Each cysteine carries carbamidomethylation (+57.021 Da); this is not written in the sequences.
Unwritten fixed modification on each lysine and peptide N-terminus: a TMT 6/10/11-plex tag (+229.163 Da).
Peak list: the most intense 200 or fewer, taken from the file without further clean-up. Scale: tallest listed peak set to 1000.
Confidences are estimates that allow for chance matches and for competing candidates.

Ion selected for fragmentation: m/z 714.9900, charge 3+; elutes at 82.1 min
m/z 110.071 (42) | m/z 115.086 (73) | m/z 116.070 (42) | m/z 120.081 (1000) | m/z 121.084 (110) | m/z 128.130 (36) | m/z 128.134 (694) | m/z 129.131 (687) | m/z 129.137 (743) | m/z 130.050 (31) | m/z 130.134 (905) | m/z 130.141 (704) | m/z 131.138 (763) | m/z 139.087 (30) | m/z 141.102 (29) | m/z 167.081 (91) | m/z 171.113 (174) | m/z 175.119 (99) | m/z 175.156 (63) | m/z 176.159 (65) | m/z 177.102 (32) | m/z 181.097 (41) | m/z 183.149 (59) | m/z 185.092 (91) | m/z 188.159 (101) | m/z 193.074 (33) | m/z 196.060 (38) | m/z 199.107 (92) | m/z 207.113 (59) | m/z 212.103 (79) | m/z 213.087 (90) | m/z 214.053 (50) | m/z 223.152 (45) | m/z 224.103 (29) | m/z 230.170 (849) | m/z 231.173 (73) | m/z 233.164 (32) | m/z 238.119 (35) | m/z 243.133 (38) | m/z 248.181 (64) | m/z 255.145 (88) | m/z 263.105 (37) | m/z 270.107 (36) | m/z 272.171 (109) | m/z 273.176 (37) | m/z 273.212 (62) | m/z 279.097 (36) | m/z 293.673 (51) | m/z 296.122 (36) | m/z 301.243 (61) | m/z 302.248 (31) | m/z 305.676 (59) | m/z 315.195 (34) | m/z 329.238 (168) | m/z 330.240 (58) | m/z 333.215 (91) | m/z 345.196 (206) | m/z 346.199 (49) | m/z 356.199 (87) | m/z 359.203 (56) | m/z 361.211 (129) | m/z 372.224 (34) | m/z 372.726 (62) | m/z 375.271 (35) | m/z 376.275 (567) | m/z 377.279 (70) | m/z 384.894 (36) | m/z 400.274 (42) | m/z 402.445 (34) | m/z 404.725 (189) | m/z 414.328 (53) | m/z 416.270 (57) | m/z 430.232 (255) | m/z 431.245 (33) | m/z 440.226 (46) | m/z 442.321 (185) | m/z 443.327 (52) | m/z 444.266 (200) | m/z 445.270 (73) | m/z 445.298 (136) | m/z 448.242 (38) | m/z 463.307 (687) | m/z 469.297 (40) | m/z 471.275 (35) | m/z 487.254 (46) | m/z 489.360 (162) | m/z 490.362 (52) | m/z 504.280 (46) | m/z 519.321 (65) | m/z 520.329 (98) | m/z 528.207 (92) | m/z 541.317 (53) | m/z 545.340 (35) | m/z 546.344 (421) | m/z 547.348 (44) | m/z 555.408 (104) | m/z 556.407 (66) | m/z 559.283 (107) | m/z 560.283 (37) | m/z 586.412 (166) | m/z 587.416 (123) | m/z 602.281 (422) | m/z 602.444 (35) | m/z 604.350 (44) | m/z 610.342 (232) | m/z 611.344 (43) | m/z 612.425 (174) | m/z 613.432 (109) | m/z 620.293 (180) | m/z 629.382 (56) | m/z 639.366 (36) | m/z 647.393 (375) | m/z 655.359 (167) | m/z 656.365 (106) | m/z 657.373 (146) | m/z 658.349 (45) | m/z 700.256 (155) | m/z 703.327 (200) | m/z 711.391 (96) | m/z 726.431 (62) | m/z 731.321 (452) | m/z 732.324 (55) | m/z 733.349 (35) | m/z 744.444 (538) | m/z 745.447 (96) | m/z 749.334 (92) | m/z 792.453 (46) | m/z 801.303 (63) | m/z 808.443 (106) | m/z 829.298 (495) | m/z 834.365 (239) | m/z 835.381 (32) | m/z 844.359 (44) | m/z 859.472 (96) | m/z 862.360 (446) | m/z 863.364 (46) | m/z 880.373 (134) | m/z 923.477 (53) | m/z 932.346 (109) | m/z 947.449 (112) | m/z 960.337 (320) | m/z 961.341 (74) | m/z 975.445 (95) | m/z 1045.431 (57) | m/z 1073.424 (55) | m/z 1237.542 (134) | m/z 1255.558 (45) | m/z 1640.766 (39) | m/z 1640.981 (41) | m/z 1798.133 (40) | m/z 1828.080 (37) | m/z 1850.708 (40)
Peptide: MS[Phospho]GDEMIFDPTM[Oxidation]SK
Certainty: 0.99
Modified residues: phosphorylation on S2 and oxidation on M12 | Chemical formula: C82[13C]8H146N17[15N]2O32PS3 | Calculated mass: 2141.9490 Da | Error: -0.4 ppm | Intensity explained: 68% | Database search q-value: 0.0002 | Source protein: Eukaryotic translation initiation factor 2 subunit 2 (EIF2S2, P20042)
Assigned peaks: 376.28 (y(1)), 463.31 (y(2)), 610.34 (y(3)), 305.68 (y(3)^2), 711.39 (y(4)), 356.20 (y(4)^2), 808.44 (y(5)), 404.73 (y(5)^2), 923.48 (y(6)), 361.21 (b(1)), 528.21 (b(2)), 700.26 (b(4)), 829.30 (b(5)), 960.34 (b(6)), 1073.42 (b(7)), 445.30 (y(2)-18), 223.15 (y(2)-18^2), 546.34 (y(3)-64), 647.39 (y(4)-64), 744.44 (y(5)-64), 372.73 (y(5)-64^2), 859.47 (y(6)-64), 430.23 (b(2)-98), 487.25 (b(3)-98), 602.28 (b(4)-98), 731.32 (b(5)-98), 862.36 (b(6)-98), 975.45 (b(7)-98), 1237.54 (b(9)-98), 333.22 (a(1)), 801.30 (a(5)), 932.35 (a(6)), 1045.43 (a(7)), 171.11 (internal PT-28), 181.10 (internal PT-18), 185.09 (internal DP-28), 199.11 (internal PT), 213.09 (internal DP), 263.11 (internal FD), 120.08 (imm F), 230.17 (intact tag), 128.13 (reporter ion), 128.13 (reporter ion), 129.13 (reporter ion), 129.14 (reporter ion), 130.13 (reporter ion), 130.14 (reporter ion), 131.14 (reporter ion), 121.08 (imm F isotope), 231.17 (intact tag isotope), 377.28 (y(1) isotope), 547.35 (y(3)-64 isotope), 611.34 (y(3) isotope), 732.32 (b(5)-98 isotope), 745.45 (y(5)-64 isotope), 863.36 (b(6)-98 isotope), 961.34 (b(6) isotope)

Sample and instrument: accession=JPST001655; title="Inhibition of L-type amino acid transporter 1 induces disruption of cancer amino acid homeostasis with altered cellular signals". Taxonomy: Homo sapiens. Phosphoproteomics of three human biliary tract cancer cell lines treated briefly with the LAT1 inhibitor JPH203 versus untreated controls. Cells were treated for 15 or 30 minutes to find immediate phosphorylation signaling changes. Conditions of this sample: material: biliary tract cancer cells; strain: KKU-213; time: 30 min; extract: Fe(III)-IMAC phosphopeptide enrichment. Digestion was done with trypsin. Instrument for these spectra: Q Exactive.